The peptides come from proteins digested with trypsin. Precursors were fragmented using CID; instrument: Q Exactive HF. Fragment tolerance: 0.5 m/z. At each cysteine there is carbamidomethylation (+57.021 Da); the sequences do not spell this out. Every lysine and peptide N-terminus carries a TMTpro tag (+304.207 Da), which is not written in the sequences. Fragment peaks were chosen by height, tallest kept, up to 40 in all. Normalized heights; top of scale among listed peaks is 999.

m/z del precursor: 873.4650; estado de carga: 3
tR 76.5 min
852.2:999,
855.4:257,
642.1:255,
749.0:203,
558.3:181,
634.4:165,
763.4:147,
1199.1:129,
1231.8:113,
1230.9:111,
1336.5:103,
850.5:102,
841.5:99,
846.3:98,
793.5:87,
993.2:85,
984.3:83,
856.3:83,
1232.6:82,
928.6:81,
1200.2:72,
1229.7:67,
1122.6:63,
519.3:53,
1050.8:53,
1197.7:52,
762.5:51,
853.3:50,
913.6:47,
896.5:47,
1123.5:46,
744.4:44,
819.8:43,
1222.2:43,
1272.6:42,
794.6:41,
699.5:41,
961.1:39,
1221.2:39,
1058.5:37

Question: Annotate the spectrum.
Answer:
ion	m/z
y5+	793.5
y6+	850.5
y7++	642.1
y8++	699.5
y9++	749.0
y12++	928.6
y13++	993.2
y14++	1050.8
b2+	519.3
b3+	634.4
b4+	763.4
b7+	1122.6
b9+	1336.5
b11++	913.6
y5+ isotope	794.6
b7+ isotope	1123.5

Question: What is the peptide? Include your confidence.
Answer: VDDEPM[Oxidation]DVDKGPGSTK 0.99